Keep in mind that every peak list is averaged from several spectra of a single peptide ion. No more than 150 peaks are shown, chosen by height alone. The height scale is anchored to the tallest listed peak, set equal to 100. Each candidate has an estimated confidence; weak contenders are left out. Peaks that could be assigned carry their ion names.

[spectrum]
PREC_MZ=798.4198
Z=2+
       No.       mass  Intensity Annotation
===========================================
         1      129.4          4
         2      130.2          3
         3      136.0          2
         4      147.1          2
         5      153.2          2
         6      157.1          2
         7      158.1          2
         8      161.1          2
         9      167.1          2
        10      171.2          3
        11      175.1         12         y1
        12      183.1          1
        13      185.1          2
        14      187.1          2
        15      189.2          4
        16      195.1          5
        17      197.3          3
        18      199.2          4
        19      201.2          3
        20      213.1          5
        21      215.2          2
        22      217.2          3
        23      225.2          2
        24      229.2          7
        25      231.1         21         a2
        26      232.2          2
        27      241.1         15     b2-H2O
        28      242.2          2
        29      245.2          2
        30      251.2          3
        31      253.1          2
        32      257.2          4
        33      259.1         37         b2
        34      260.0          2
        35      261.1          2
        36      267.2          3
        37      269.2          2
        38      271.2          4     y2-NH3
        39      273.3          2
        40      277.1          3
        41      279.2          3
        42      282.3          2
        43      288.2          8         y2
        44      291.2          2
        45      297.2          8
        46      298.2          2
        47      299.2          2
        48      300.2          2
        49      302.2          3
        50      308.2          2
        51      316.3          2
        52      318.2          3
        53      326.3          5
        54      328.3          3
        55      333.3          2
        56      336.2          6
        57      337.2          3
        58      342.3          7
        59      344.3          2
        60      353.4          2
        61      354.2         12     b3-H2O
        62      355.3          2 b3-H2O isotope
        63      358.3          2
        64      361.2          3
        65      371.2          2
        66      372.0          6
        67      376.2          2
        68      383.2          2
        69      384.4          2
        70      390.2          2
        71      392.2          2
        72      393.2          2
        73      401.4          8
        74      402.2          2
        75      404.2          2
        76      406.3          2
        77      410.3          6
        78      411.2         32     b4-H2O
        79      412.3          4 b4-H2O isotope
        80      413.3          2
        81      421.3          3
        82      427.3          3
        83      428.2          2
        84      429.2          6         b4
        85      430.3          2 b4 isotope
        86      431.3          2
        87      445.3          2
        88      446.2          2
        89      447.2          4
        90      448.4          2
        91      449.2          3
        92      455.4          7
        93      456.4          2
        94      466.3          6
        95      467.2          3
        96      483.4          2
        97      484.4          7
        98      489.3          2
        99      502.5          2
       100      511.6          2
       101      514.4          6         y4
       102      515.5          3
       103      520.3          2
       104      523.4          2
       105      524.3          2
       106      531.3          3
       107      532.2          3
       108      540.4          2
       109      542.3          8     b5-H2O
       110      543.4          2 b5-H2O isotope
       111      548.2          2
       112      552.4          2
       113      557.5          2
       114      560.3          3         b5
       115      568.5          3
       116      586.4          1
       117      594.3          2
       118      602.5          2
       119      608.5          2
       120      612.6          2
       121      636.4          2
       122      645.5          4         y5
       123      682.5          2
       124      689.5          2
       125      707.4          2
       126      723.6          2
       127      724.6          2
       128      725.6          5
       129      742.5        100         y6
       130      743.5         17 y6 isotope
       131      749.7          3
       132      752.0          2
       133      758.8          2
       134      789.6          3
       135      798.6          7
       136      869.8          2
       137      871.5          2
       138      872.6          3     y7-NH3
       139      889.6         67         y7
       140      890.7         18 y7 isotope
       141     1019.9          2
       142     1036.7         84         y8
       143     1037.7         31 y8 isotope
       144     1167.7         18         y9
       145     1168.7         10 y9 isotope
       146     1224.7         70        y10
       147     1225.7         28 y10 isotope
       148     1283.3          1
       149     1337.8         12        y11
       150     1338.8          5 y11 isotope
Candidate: EEIGMFFPMLILR
Reliability: 99%
Lower-ranked matches: none
Mods: none
Monoisotopic mass: 1594.8251 Da
Stretches of unproven order: none

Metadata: Species of origin: Zea mays. The peptide ions were fragmented by HCD. Fragment m/z values are accurate only to about 0.5.